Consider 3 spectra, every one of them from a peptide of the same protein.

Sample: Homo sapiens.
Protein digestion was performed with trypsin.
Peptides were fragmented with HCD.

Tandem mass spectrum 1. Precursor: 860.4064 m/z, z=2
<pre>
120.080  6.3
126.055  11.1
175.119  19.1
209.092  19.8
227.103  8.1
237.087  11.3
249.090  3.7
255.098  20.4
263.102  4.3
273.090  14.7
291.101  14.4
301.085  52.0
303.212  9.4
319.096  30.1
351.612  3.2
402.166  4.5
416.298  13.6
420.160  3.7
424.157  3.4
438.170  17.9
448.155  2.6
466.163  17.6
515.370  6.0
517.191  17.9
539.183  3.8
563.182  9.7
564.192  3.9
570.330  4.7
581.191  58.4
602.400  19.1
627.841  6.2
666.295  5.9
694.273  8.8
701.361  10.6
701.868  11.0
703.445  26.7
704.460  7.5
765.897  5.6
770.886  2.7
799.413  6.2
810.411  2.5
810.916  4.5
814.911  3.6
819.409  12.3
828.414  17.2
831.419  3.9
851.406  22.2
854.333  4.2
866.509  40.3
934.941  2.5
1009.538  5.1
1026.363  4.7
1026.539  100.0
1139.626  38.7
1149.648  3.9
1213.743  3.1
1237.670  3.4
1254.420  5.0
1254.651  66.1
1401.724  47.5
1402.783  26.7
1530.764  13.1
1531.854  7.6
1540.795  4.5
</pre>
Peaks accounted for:
120.080 → F immonium
175.119 → y(1)
255.098 → b(2)-CH4SO
263.102 → internal FD
291.101 → a(2)
301.085 → b(2)-H2O
303.212 → y(2)
319.096 → b(2)
402.166 → b(3)-CH4SO
416.298 → y(3)
438.170 → a(3)
448.155 → b(3)-H2O
466.163 → b(3)
515.370 → y(4)
517.191 → b(4)-CH4SO
563.182 → b(4)-H2O
581.191 → b(4)
602.400 → y(5)
694.273 → b(5)
701.361 → y(11)^2
701.868 → y(11)^2 M+1
703.445 → y(6)
828.414 → precursor-CH4SO^2
851.406 → precursor-H2O^2
866.509 → y(7)
1026.539 → y(8)
1139.626 → y(9)
1254.651 → y(10)
1401.724 → y(11)
1530.764 → y(12)
Potential peptides:
#1 (ac)-M(ox)EFDIC(cam)YTSVLKR [0.99]

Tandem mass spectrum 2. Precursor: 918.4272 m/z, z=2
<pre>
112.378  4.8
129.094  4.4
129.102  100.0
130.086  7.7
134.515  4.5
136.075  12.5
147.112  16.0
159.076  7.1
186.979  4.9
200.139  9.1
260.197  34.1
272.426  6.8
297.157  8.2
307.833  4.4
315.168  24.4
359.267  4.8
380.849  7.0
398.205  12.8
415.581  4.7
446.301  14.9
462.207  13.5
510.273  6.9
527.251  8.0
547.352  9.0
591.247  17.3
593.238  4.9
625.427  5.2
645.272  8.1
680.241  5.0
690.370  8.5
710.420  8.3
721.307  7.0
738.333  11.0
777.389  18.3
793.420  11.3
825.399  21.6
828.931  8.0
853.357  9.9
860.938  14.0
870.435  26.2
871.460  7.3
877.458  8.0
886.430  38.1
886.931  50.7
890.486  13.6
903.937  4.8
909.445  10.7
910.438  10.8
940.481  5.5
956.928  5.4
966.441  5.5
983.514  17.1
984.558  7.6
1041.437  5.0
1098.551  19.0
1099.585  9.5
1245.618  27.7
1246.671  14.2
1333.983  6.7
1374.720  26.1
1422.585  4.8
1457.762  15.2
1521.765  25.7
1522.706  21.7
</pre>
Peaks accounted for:
129.102 → y(1)-H2O
130.086 → y(1)-NH3
136.075 → Y immonium
147.112 → y(1)
159.076 → a(2)
260.197 → y(2)
297.157 → b(3)-H2O
315.168 → b(3)
359.267 → y(3)
398.205 → b(4)-CH4SO
446.301 → y(4)
462.207 → b(4)
527.251 → b(5)-CH4SO
547.352 → y(5)
591.247 → b(5)
645.272 → b(10)^2
710.420 → y(6)
825.399 → y(13)^2
870.435 → y(7)
966.441 → b(8)
983.514 → y(8)
1098.551 → y(9)
1245.618 → y(10)
Potential peptides:
#1 DAKM(ox)EFDIC(cam)YTSVLK [0.99]

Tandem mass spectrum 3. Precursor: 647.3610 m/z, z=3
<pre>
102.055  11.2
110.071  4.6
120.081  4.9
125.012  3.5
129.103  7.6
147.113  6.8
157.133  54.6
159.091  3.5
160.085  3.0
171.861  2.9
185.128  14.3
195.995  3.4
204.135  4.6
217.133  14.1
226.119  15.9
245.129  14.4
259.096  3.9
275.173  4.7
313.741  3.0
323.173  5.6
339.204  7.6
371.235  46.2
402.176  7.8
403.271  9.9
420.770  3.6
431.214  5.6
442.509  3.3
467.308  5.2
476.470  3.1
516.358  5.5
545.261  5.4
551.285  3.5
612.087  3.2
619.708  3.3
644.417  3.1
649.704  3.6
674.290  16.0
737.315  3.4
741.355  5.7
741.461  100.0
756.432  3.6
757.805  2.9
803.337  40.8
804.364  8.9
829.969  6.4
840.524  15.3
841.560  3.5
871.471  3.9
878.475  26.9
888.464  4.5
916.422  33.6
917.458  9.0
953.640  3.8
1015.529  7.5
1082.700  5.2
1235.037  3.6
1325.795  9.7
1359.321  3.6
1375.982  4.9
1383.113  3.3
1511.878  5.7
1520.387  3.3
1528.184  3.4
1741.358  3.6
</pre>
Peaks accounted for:
102.055 → E immonium
120.081 → F immonium
129.103 → y(1)-H2O
147.113 → y(1)
157.133 → a(2)
159.091 → W immonium
185.128 → b(2)
204.135 → y(2)
217.133 → internal PF-CO
226.119 → internal PQ
245.129 → internal PF
259.096 → internal EE
275.173 → y(3)
339.204 → internal PQI
371.235 → y(7)^2
403.271 → y(4)
420.770 → y(8)^2
516.358 → y(5)
644.417 → y(6)
741.461 → y(7)
803.337 → internal PFWNEE
840.524 → y(8)
878.475 → y(15)^2
888.464 → b(16)-H2O^2
Potential peptides:
#1 ALPFWNEEIVPQIKAGK [0.99]

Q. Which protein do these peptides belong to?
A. Phosphoglycerate mutase 2 (PGAM2, P15259).

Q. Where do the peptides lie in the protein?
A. DAKMEFDICYTSVLK (47-61), MEFDICYTSVLKR (50-62), ALPFWNEEIVPQIKAGK (163-179).

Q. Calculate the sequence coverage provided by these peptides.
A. Coverage = 33/253 residues = 13%.